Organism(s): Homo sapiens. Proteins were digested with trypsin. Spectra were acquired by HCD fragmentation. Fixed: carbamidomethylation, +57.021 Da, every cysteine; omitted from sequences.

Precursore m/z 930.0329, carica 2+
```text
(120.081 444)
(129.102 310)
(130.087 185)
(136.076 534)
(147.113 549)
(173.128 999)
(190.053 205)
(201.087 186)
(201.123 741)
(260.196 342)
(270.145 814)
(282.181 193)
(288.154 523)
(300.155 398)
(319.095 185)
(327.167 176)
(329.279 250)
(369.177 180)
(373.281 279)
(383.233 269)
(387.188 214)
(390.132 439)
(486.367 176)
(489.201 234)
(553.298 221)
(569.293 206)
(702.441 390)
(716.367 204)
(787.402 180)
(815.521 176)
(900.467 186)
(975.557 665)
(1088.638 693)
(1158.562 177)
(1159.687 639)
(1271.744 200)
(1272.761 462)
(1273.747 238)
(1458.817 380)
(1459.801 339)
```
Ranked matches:
  SISIGELALCISEIIIK 0.99
Theoretical neutral mass: 1858.0485 Da | Precursor mass error: +1.5 ppm | Intensity explained: 66% | Protein match: Fibrous sheath-interacting protein 2 (FSIP2, Q5CZC0) | Location: 3550-3566 | Observed mass: 1858.051 Da | Stretches of unproven order: S1-I2, G5-E6, S12-E13
Ions assigned: 147.113 y1, 260.196 y2, 373.281 y3, 486.367 y4, 702.441 y6, 815.521 y7, 975.557 y8, 1088.638 y9, 1159.687 y10, 1272.761 y11, 1458.817 y13, 201.123 b2, 288.154 b3, 129.102 y1-H2O, 130.087 y1-NH3, 270.145 b3-H2O, 383.233 b4-H2O, 569.293 b6-H2O, 173.128 a2, 300.155 IGE internal, 387.188 SIGE internal